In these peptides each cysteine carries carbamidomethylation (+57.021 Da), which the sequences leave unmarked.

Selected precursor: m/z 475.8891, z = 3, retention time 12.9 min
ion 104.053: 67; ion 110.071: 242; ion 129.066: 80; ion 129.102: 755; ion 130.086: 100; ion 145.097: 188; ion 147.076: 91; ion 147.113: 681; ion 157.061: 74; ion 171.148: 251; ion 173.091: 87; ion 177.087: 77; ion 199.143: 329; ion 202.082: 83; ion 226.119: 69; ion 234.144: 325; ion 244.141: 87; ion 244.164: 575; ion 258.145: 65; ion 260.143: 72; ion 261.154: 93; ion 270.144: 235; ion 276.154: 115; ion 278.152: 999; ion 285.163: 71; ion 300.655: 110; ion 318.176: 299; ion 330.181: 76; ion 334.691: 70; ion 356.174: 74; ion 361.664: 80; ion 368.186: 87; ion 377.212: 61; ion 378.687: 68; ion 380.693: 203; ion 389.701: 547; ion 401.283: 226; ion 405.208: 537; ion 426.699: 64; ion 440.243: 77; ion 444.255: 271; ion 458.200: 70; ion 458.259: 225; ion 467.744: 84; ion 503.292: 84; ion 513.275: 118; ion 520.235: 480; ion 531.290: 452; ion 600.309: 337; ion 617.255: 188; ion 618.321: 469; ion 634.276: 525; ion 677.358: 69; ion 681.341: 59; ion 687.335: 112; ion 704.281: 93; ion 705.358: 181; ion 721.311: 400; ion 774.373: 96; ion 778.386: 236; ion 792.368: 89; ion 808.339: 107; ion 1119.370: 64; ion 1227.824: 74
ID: SRLSSSSSNDSGNK, firm
Modified residues: none; Backbone bonds with an ion: 11 of 13; Residues whose order the peaks leave open: S1-R2, L3-S4
Peaks accounted for:
y1-H2O 129.102
y1-NH3 130.086
y1 147.113
internal SN 202.082
b2 244.141
y2 261.154
b6-H2O++ 300.655
y3 318.176
y4 405.208
b4 444.255
a5 503.292
b5-H2O 513.275
y5 520.235
b5 531.290
b6-H2O 600.309
y6-NH3 617.255
b6 618.321
y6 634.276
a7 677.358
b7-H2O 687.335
y7-NH3 704.281
b7 705.358
y7 721.311
b8-H2O 774.373
y8 808.339

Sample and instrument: Taxon: Homo sapiens. Experimental condition: material: colorectal tissue, microdissected cells (FFPE); clinical group: normal mucosa. Protease: trypsin. Fragmentation used: HCD.